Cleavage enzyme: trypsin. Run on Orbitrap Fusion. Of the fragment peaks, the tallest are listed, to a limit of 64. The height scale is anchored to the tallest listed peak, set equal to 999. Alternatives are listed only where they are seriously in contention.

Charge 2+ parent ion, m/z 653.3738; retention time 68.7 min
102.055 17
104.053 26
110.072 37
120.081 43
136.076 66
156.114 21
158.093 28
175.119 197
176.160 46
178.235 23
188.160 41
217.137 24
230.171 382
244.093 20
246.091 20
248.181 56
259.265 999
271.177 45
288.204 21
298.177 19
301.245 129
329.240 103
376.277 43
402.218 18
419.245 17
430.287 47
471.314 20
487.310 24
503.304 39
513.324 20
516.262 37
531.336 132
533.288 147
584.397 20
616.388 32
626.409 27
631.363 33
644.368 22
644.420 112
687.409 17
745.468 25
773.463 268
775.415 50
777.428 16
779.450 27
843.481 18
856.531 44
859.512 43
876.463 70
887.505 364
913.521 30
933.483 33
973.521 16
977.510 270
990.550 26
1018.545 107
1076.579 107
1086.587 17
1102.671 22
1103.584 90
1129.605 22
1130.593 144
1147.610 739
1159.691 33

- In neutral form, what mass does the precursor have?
  1304.733 Da. Working: subtract the proton mass 1.00728 from the m/z, then multiply by 2.

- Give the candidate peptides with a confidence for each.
  1) [TMT6plex]-VTTLENMIR (prob. 0.99)

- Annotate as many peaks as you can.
  102.055 -> imm E; 104.053 -> imm M; 158.093 -> y1-NH3; 175.119 -> y1; 230.171 -> cleaved tag; 271.177 -> y2-NH3; 288.204 -> y2; 301.245 -> a1; 329.240 -> b1; 402.218 -> y3-NH3; 419.245 -> y3; 430.287 -> b2; 513.324 -> b3-H2O; 516.262 -> y4-NH3; 531.336 -> b3; 533.288 -> y4; 626.409 -> b4-H2O; 644.368 -> prec-H2O^2; 644.420 -> b4; 745.468 -> a5; 773.463 -> b5; 775.415 -> y6; 859.512 -> a6; 876.463 -> y7; 887.505 -> b6; 977.510 -> y8; 990.550 -> a7; 1018.545 -> b7

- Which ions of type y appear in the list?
  y1, y2, y3, y4, y6, y7 and y8.

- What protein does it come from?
  Transcription elongation factor GreA (greA, P80240), residues 65 to 73.

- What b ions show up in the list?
  b1, b2, b3, b4, b5, b6 and b7.